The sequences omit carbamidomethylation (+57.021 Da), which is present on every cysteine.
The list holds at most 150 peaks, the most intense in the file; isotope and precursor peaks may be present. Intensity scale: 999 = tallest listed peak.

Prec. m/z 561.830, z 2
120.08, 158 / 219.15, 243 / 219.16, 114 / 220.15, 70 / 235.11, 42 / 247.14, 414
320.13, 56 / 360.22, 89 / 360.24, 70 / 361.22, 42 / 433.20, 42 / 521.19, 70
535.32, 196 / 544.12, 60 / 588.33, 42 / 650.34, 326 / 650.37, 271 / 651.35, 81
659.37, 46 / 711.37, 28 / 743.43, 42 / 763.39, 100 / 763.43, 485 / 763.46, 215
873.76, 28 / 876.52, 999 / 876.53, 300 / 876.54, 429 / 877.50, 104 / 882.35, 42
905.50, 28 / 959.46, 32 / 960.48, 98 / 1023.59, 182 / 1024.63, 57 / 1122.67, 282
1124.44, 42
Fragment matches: 120.08 F immonium, 219.15 a2, 247.14 b2, 360.22 b3, 433.20 IDFG internal, 535.32 y5, 588.33 b5, 650.34 y6, 763.43 y7, 876.52 y8, 905.50 b8, 1023.59 y9
Proposed peptide: VFLIDFGLAK (prob. 99%)
Modified residues: none
Explained intensity: 54%
Bond coverage: 6 of 9
Measured neutral mass: 1121.645 Da
Order not shown by the fragments: F6-L8, A9-K10

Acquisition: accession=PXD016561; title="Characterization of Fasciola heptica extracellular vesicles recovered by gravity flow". The origin of the sample is Fasciola hepatica. Experimental condition: material: extracellular vesicles from excretory-secretory products; time: adult stage, 5 h culture; extract: gravity flow dialysis isolation. Digestion enzyme: trypsin.